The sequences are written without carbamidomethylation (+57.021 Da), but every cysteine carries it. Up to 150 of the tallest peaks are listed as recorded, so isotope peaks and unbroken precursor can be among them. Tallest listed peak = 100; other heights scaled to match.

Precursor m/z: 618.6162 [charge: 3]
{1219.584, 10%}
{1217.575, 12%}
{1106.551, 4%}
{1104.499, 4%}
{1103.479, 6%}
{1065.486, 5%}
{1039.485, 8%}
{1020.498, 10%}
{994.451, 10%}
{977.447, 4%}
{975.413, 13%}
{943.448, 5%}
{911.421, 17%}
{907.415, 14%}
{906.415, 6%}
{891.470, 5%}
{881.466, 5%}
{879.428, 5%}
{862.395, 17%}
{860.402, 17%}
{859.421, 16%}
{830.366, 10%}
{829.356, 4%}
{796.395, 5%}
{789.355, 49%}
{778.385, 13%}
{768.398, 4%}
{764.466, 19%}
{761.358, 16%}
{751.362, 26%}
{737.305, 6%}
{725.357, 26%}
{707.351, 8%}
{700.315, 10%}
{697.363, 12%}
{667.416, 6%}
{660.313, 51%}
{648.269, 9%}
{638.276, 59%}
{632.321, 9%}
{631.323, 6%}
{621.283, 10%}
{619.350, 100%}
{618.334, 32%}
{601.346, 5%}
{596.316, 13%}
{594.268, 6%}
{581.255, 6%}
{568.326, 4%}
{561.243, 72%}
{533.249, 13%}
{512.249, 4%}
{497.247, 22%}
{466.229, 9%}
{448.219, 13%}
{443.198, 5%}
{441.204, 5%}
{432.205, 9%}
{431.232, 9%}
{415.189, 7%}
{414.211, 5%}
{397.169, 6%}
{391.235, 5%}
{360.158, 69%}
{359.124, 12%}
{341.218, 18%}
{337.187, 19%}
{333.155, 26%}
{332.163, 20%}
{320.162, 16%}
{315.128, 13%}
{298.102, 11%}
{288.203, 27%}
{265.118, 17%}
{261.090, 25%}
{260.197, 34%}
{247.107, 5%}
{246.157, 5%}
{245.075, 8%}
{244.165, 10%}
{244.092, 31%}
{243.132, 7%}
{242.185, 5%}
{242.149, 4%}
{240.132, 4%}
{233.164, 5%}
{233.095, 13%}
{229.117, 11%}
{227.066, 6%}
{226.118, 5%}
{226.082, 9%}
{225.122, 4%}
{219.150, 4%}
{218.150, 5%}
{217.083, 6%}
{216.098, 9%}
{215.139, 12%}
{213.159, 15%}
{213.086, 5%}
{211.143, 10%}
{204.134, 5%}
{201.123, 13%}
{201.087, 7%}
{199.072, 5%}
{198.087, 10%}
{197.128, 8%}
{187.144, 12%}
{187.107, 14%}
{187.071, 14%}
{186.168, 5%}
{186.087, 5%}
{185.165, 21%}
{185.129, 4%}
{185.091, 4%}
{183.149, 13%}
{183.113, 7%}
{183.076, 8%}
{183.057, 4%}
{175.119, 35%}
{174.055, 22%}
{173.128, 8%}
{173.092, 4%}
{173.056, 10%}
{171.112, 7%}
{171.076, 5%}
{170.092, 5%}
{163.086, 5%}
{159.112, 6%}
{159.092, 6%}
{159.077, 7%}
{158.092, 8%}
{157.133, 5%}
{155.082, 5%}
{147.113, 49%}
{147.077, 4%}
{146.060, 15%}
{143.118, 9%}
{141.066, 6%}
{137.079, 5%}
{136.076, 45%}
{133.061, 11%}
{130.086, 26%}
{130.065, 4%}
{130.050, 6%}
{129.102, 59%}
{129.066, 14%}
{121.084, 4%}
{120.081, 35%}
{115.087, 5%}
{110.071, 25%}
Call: RM(ox)GAEVEADQLGDEW(kyn)K [0.90]
Modifications: oxidation on M2 and oxidation to kynurenine on W15; Molecular formula: C76H120N22O30S; Monoisotopic mass: 1852.8261 Da; Cleavages seen: 12 of 15; Observed mass: 1852.827 Da; Residues the ladder does not order: R1-A4
Marked peaks:
129.102 y1-18
130.086 y1-17
147.113 y1
159.092 imm. W
315.128 internal ADQ
320.162 y2-17
337.187 y2
432.205 b4
448.219 y3-18
466.229 y3
497.247 b5-64
533.249 y9^2+
561.243 b5
581.255 y4
596.316 b6-64
632.321 a6
638.276 y5
660.313 b6
725.357 b7-64
751.362 y6
761.358 a7
789.355 b7
796.395 b8-64
860.402 b8
862.395 y7-17
879.428 y7
911.421 b9-64
975.413 b9
994.451 y8
1039.485 b10-64
1065.486 y9
1103.479 b10

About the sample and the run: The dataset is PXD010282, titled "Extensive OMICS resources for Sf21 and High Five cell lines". Organisms in this study: Spodoptera frugiperda and Trichoplusia ni. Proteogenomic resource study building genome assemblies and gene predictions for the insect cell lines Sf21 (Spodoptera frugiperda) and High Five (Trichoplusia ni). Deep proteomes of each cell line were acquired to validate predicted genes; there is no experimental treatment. Experimental condition: strain: Sf21; material: cells; extract: tryptic peptides, high pH reversed-phase prefractionated; method: MaxQuant Andromeda peak list, HCD FTMS. Peptides were produced with trypsin as the protease. Where isotope peaks gave a fragment's charge, it was converted to its singly charged m/z.